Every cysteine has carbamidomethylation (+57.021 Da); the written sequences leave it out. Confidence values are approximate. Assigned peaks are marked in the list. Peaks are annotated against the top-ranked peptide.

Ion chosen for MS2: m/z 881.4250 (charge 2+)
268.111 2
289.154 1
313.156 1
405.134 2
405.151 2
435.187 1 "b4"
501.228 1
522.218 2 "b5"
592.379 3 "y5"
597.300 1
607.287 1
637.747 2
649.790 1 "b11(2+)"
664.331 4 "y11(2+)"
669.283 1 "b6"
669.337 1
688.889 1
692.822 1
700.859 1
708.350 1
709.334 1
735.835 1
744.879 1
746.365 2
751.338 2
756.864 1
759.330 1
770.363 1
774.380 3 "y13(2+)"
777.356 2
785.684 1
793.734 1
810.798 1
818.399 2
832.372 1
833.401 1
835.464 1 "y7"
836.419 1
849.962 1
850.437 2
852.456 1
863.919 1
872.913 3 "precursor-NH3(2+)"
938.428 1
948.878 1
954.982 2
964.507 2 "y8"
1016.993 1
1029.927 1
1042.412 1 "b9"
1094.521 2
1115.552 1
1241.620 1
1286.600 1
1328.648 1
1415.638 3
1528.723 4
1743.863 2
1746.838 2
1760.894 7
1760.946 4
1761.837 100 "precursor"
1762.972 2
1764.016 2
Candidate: VDGYSFEEDQKFIGK
Estimated confidence: 90%
Theoretical neutral mass: 1760.8257 Da | Bonds covered: 9 of 14 | Protein match: Transcription antitermination protein NusB (D1632_17560, A0A3M7L681) | Residues whose order the peaks leave open: V1-D2, G3-Y4, F12-K15

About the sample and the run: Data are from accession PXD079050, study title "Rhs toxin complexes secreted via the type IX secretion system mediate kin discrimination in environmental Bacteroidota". The origin of the sample is Chryseobacterium nematophagum. Sample conditions: material: culture supernatant (secreted proteins); time: overnight culture; extract: TCA precipitation. The sample was digested using trypsin. Which instrument? timsTOF HT.